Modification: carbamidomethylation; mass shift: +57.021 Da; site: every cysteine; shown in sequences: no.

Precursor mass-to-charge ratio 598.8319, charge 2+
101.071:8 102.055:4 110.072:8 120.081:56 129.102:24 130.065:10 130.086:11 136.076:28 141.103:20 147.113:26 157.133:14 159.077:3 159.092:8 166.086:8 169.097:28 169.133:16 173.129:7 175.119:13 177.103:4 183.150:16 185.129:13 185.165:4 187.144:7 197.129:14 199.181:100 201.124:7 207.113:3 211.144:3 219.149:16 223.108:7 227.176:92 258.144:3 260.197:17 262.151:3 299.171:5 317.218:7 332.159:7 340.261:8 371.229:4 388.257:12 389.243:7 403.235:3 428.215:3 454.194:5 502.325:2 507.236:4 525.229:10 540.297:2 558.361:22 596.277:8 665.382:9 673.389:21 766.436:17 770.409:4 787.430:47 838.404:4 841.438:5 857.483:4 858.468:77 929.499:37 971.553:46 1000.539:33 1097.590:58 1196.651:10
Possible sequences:
1) VPAYTYLELK	99%
Modified residues: none; Backbone bonds with an ion: 9 of 9; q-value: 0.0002; Protein match: Gim5A protein (Tb09.211.2730, Q38DN1); Residues: 164-173; Species: Trypanosoma brucei
Assigned peaks: 147.113: y(1), 260.197: y(2), 389.243: y(3), 502.325: y(4), 665.382: y(5), 766.436: y(6), 929.499: y(7), 1000.539: y(8), 1097.590: y(9), 197.129: b(2), 129.102: y(1)-H2O, 130.086: y(1)-NH3, 371.229: y(3)-H2O, 540.297: y(9)-H2O^2, 169.133: a(2), 1196.651: p, 332.159: internal-PAY, 596.277: internal-PAYTY, 102.055: Imm-E, 136.076: Imm-Y

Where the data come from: Species: Trypanosoma brucei. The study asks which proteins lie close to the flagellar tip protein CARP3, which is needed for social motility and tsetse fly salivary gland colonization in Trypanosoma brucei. Conditions of this sample: material: cells; time: bloodstream form. The protease used was trypsin. Instrument: Q Exactive. The peak lists were processed by MaxQuant, which moves fragments of known charge to their 1+ m/z.